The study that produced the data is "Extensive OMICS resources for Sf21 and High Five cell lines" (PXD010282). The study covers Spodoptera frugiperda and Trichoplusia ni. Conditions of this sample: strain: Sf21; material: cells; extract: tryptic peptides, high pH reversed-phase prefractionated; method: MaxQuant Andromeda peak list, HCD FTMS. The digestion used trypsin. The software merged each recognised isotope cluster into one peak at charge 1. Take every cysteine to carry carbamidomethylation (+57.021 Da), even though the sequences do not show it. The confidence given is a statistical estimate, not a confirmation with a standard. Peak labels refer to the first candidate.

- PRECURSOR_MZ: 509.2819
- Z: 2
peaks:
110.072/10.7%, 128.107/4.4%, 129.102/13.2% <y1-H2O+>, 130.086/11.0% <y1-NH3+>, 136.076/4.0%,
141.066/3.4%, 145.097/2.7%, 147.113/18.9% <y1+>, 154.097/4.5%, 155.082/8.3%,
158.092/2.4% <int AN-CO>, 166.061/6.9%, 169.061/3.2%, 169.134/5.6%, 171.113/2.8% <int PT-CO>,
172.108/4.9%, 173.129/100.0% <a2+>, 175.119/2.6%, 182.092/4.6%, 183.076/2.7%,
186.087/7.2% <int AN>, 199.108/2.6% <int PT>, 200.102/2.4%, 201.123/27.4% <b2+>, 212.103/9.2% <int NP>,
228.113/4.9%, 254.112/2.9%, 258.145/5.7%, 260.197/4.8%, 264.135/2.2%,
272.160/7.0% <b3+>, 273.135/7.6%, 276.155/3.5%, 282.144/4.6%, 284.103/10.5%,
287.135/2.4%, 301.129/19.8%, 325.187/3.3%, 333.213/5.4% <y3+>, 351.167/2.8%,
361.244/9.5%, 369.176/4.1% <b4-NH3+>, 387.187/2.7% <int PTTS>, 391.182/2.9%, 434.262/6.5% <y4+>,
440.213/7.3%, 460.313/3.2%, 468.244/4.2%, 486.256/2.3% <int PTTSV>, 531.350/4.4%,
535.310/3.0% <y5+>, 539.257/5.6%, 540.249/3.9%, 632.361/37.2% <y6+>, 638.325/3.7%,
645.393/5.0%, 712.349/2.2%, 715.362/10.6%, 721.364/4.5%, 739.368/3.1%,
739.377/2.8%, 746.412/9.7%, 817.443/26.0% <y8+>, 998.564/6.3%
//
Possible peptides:
1. SIANPTTSVK - 99%
Calculated monoisotopic mass: 1016.5502 Da
Precursor error: -1.0 ppm
Explained intensity: 55%
Cleavages seen: 7 of 9
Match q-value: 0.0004